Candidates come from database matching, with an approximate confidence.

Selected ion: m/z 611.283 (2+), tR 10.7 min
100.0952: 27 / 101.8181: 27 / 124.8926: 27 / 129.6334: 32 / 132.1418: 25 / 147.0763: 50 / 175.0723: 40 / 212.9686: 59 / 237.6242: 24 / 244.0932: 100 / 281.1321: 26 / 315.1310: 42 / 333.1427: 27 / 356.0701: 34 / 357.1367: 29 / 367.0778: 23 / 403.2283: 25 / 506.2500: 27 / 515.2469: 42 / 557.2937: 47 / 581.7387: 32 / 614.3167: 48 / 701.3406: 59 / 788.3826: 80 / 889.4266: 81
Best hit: SSSATSSGPPSEK
Probability correct: 99%
Mods: none
Formula: C48H80N14O23
Calculated mass: 1220.5521 Da
Share of listed intensity explained: 60%
Cleavages seen: 6 of 12
Residues whose order the peaks leave open: S3-A4, P9-K13
Ions assigned:
ion	m/z
a2	147.08
b2	175.07
b3-H2O	244.09
b4-H2O	315.13
b4	333.14
y11-H2O^2	515.25
y5	557.29
y6	614.32
y7	701.34
y8	788.38
y9	889.43

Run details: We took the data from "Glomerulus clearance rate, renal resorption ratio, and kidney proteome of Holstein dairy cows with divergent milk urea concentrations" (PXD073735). Organism(s): Bos taurus. Sample details: strain: German Holstein; material: kidney cortex and medulla; medium: total mixed ration, 15% crude protein. Protease used: trypsin. Mass spectrometer: Q Exactive HF.